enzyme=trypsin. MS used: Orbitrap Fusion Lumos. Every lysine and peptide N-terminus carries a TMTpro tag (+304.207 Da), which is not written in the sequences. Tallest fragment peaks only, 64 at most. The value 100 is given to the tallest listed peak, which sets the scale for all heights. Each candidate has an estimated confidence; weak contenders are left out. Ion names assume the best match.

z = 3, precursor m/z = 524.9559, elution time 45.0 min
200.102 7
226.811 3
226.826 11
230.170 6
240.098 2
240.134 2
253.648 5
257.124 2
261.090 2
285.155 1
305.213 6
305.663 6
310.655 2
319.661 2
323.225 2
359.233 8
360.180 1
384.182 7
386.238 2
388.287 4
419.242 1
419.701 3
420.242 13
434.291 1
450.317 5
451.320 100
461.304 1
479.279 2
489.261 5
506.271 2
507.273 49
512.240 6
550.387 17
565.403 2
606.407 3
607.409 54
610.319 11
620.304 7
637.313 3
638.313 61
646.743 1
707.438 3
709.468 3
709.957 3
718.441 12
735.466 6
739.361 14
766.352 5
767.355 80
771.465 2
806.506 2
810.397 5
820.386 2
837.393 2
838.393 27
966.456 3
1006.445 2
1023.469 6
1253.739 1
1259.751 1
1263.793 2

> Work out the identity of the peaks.
| m/z | ion |
|---|---|
| 451.320 | y1 +K |
| 550.387 | y2 +V |
| 607.409 | y3 +G |
| 735.466 | y4 +Q |
| 806.506 | y5 +A |
| 420.242 | b1 +D |
| 507.273 | b2 +S |
| 638.313 | b3 +M |
| 767.355 | b4 +E |
| 838.393 | b5 +A |
| 966.456 | b6 +Q |
| 1023.469 | b7 +G |
| 434.291 | y1-NH3 |
| 718.441 | y4-NH3 |
| 489.261 | b2-H2O |
| 620.304 | b3-H2O |
| 820.386 | b5-H2O |
| 1006.445 | b7-NH3 |
| 479.279 | a2 |
| 610.319 | a3 |
| 739.361 | a4 |
| 810.397 | a5 |
| 200.102 | int AQ |
| 257.124 | int AQG |
| 261.090 | int ME |
| 285.155 | int QGV |
| 305.213 | tag ion |

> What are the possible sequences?
  DSMEAQGVK, firm, 99%

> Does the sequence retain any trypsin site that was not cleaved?
No missed sites.

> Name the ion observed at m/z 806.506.
Peak at m/z 806.506, assigned y5: the last 5 residues (AQGVK), charge 1+.